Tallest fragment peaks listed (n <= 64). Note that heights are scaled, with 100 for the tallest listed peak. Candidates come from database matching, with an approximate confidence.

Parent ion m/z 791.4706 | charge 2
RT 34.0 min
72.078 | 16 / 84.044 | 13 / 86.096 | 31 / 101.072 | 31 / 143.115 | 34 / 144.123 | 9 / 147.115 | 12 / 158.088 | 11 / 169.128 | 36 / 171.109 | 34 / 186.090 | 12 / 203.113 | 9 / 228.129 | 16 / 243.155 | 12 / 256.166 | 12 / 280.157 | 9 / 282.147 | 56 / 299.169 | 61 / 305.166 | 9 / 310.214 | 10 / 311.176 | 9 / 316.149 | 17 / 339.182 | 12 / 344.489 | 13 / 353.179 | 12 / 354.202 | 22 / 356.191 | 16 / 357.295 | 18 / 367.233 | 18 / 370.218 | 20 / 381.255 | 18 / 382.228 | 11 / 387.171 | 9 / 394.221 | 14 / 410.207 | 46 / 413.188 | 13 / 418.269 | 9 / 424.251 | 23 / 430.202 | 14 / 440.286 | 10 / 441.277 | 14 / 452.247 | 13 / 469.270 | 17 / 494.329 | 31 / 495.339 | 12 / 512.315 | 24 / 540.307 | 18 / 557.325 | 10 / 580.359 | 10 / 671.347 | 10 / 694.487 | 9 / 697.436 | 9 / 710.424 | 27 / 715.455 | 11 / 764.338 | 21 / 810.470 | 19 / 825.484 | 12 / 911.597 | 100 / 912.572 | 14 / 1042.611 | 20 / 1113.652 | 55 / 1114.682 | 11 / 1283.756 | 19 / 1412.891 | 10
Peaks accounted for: 911.597 [y9]; 299.169 [b3]; 282.147 [b3-NH3]; 1113.652 [y11]; 171.109 [b2]; 143.115 [a2]; 101.072 [Imm-Q]; 86.096 [Imm-L/I]; 494.329 [int PVIAL]; 512.315 [a6]; 1042.611 [y10]; 1283.756 [y13]; 540.307 [b6]; 469.270 [b5]; 72.078 [Imm-V]; 356.191 [b4]; 441.277 [a5]; 452.247 [b5-NH3]; 84.044 [Imm-Q-NH3]; 147.115 [y1]; 495.339 [int PVIAL isotope]; 715.455 [y7]; 310.214 [int PVI]; 557.325 [y11++]; 671.347 [b7]; 697.436 [y7-H2O]; 305.166 [y3]; 418.269 [y4]
Putative peptide: GIQGLAMPVIALISAK
Confidence: confident
Alternatives: none found
Modifications: none
Theoretical neutral mass: 1580.9324 Da
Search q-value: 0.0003
From protein: Uncharacterized protein LOC102654965 (102654965, A0A7M7IKL3)
Taxon: Apis mellifera
Residues whose order the peaks leave open: G1-I2, P8-V9, I10-L12, S14-A15

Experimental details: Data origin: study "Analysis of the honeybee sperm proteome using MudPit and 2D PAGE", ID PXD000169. Sample origin: Apis mellifera. Sample details: material: sperm; time: adult male, 2-3 weeks after emergence; method: MudPIT, strong cation exchange then C18, Agilent QTOF. Proteolysis: trypsin.